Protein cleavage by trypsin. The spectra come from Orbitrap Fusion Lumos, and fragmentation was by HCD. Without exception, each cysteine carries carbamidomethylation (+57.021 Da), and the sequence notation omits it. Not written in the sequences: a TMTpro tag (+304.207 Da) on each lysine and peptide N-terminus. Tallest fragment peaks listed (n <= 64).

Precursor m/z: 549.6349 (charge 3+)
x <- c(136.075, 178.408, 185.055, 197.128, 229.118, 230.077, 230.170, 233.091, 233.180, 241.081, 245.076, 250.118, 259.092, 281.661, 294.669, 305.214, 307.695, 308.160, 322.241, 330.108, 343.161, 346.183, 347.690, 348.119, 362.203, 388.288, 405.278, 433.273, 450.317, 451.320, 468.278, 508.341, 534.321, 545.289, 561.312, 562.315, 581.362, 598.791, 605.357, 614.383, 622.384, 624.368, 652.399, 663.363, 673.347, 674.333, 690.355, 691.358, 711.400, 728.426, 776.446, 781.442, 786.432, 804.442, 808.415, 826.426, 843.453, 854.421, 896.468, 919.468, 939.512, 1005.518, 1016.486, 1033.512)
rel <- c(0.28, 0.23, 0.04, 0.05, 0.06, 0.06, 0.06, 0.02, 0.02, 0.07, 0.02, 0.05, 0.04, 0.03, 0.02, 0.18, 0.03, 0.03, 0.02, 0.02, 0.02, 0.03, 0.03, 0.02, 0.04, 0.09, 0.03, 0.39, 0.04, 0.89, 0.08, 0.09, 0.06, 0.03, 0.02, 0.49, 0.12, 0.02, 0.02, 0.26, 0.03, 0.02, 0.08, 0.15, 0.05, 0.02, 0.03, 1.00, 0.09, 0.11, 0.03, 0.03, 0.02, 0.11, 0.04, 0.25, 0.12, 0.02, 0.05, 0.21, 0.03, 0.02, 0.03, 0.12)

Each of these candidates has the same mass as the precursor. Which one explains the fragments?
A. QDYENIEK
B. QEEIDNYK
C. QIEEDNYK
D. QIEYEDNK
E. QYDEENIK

B (QEEIDNYK). b and y ions matched: 2 for A, 11 for B, 9 for C, 2 for D and 2 for E.

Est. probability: 99%
Assigned peaks:
| m/z | ion |
|---|---|
| 451.32 | y1 |
| 614.38 | y2 |
| 307.70 | y2 2+ |
| 728.43 | y3 |
| 843.45 | y4 |
| 433.27 | b1 |
| 562.32 | b2 |
| 691.36 | b3 |
| 804.44 | b4 |
| 919.47 | b5 |
| 1033.51 | b6 |
| 711.40 | y3-NH3 |
| 826.43 | y4-NH3 |
| 939.51 | y5-NH3 |
| 545.29 | b2-NH3 |
| 673.35 | b3-H2O |
| 674.33 | b3-NH3 |
| 786.43 | b4-H2O |
| 1016.49 | b6-NH3 |
| 405.28 | a1 |
| 534.32 | a2 |
| 663.36 | a3 |
| 776.45 | a4 |
| 1005.52 | a6 |
| 229.12 | ID internal |
| 230.08 | DN internal |
| 241.08 | EE-H2O internal |
| 259.09 | EE internal |
| 343.16 | IDN internal |
| 136.08 | Y immonium |
| 305.21 | intact tag |